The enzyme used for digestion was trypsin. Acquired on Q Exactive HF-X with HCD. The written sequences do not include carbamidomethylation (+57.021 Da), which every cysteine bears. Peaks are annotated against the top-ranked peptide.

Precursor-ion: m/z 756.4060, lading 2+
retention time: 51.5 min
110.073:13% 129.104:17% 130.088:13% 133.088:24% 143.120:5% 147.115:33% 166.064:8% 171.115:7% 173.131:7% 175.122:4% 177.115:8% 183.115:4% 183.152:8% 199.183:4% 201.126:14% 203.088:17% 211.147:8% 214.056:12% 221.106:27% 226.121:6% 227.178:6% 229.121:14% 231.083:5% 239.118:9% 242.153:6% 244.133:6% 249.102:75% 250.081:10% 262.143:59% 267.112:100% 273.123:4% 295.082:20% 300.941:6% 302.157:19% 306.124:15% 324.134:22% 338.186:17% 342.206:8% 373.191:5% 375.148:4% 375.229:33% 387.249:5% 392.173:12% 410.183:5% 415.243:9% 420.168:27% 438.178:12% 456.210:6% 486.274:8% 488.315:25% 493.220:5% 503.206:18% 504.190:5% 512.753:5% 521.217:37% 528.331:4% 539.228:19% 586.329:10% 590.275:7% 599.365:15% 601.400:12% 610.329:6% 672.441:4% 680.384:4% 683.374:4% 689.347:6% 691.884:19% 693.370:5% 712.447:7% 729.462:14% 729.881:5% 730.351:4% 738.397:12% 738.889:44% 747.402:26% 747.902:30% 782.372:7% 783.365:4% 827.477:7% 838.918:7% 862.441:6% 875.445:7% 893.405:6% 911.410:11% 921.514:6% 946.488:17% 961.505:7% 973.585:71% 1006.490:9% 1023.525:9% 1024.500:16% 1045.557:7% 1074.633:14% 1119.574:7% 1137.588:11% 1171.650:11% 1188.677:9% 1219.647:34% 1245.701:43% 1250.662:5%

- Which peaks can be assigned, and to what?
  147.12 = y1, 262.14 = y2, 375.23 = y3, 488.32 = y4, 601.40 = y5, 672.44 = y6, 729.46 = y7, 973.59 = y9, 1074.63 = y10, 1188.68 = y11, 1245.70 = y12, 691.88 = y13^2, 267.11 = b2, 324.13 = b3, 438.18 = b4, 539.23 = b5, 911.41 = b9, 456.21 = b9^2, 1024.50 = b10, 512.75 = b10^2, 1137.59 = b11, 1250.66 = b12, 129.10 = y1-H2O, 130.09 = y1-NH3, 244.13 = y2-H2O, 1171.65 = y11-NH3, 586.33 = y11-NH3^2, 683.37 = y13-NH3^2, 249.10 = b2-H2O, 306.12 = b3-H2O, 420.17 = b4-H2O, 521.22 = b5-H2O, 893.41 = b9-H2O, 1006.49 = b10-H2O, 1119.57 = b11-H2O, 239.12 = a2, 410.18 = a4, 747.40 = precursor-H2O^2, 199.18 = internal-LL-CO, 201.13 = internal-ID-CO, 227.18 = internal-LL, 229.12 = internal-ID, 242.15 = internal-GAL, 273.12 = internal-GNT, 342.21 = internal-LID, 373.19 = internal-PFGA, 486.27 = internal-PFGAL, 599.37 = internal-PFGALL, 110.07 = imm(H), 747.90 = precursor-H2O^2 13C

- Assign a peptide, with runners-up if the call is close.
  EHGNTPFGALLIDK
Posterior probability: 0.99